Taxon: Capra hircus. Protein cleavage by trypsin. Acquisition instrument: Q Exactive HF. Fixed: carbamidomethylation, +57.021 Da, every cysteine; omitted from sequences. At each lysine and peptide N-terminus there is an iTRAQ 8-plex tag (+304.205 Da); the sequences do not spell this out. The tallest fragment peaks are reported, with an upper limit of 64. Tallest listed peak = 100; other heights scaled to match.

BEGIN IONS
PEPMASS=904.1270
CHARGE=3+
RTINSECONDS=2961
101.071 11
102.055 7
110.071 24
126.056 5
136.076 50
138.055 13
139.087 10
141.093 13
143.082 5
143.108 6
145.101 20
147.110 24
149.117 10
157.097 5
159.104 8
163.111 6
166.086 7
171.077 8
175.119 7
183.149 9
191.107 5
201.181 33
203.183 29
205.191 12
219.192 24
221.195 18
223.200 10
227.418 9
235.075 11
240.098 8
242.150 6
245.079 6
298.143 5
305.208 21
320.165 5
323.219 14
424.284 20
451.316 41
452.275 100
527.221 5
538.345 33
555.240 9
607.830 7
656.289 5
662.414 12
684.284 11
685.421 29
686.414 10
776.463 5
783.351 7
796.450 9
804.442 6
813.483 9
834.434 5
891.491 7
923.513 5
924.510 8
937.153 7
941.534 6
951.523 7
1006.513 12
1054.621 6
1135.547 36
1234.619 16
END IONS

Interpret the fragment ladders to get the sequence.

At charge 3+, a precursor m/z of 904.1270 gives a neutral mass of 2709.359 Da.

Series: y; read from: C-terminus; start: water plus a proton (19.018):
y1 451.316: +432.298 = K(+304.21)
y2 538.345: +87.029 = S
y3 685.421: +147.076 = F
y4 813.483: +128.062 = Q
y5 941.534: +128.051 = Q
y6 1054.621: +113.087 = L/I
Subtract the last y ion from the whole peptide (MH+): 1655.75 = an unread stretch

b ladder (N-terminus first), start = proton (1.007):
b1 452.275: +451.268 = F with the terminal +304.21
b3 662.414: +210.139 = a mass that would fit L/I + P
b? 776.463: +114.049 = possibly N, or G + G
b? 891.491: +115.028 = D
b? 1006.513: +115.022 = D
b? 1135.547: +129.034 = E
b? 1234.619: +99.072 = V

From b 1234.619, y 1054.621 and the neutral mass: 422.13 = an unread stretch

Result: F[210.139][114.049]DDEV[422.13]LQQFSK, incomplete where a mass is shown. Read L as L or I.

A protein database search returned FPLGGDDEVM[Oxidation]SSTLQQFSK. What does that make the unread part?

Gap 210.139 -> PL (210.137)
Gap 114.049 -> GG (114.043)
Gap 422.13 -> M[Oxidation]SST (422.147)
Peptide mass: 2709.378 Da (calculated).

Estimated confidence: confident, 99%
Peak annotations: 451.32 = y1 +K, 538.35 = y2 +S, 685.42 = y3 +F, 813.48 = y4 +Q, 941.53 = y5 +Q, 1054.62 = y6 +L, 452.28 = b1 +F, 662.41 = b3 +PL, 776.46 = b5 +GG, 891.49 = b6 +D, 1006.51 = b7 +D, 1135.55 = b8 +E, 1234.62 = b9 +V, 796.45 = y4-NH3, 923.51 = y5-H2O, 924.51 = y5-NH3, 424.28 = a1, 555.24 = int PLGGDD, 101.07 = imm(Q), 102.06 = imm(E)